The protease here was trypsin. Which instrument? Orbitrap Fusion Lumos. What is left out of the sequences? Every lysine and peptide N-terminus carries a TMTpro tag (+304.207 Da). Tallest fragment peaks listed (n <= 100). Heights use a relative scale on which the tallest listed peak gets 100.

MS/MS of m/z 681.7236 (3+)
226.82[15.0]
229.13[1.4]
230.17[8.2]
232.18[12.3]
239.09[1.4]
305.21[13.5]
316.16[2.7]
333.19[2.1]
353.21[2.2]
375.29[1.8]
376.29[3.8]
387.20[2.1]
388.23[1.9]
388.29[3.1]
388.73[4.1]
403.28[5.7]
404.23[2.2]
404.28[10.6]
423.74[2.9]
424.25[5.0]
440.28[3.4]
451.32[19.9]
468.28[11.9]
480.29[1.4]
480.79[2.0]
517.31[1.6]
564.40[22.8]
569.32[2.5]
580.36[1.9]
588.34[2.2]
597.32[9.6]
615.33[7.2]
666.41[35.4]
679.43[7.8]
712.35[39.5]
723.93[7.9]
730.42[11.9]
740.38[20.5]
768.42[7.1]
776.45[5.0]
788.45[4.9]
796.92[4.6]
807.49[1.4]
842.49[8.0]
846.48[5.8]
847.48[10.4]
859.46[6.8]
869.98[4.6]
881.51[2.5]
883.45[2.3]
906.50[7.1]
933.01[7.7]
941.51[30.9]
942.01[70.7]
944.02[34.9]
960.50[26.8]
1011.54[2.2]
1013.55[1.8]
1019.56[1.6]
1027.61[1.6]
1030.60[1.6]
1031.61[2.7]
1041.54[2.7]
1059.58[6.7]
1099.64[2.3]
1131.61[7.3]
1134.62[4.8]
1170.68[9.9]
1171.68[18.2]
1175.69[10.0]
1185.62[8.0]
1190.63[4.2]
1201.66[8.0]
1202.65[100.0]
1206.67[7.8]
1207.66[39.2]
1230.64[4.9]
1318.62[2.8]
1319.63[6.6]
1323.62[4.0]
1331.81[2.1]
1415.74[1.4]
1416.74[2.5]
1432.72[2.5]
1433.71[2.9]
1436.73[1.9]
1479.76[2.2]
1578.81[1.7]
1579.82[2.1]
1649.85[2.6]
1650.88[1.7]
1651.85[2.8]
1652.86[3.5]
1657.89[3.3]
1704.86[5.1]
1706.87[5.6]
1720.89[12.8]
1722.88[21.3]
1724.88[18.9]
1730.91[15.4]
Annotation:
305.21 cleaved tag
440.28 a1+
451.32 y1+
468.28 b1+
564.40 y2+
569.32 a2+
597.32 b2+
666.41 y6++
679.43 y3+
712.35 b3+
723.93 y7++
740.38 b7++
768.42 N[Deamidated]GKY internal
788.45 y8++
796.92 b8++
842.49 y4+
1201.66 b5+
1331.81 y6+
1479.76 b7+
Peptide matches:
1. YEN[Deamidated]GKYDIK - very strong
PTMs: deamidation on N3 | Mass error: -0.8 ppm | Matched intensity: 25% | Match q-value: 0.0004 | Protein: Maltose/maltodextrin-binding periplasmic protein (malE, P0AEX9) | Location: 197-205 | Organism: Escherichia coli | Precursor neutral mass: 2042.149 Da | Stretches of unproven order: G4-K5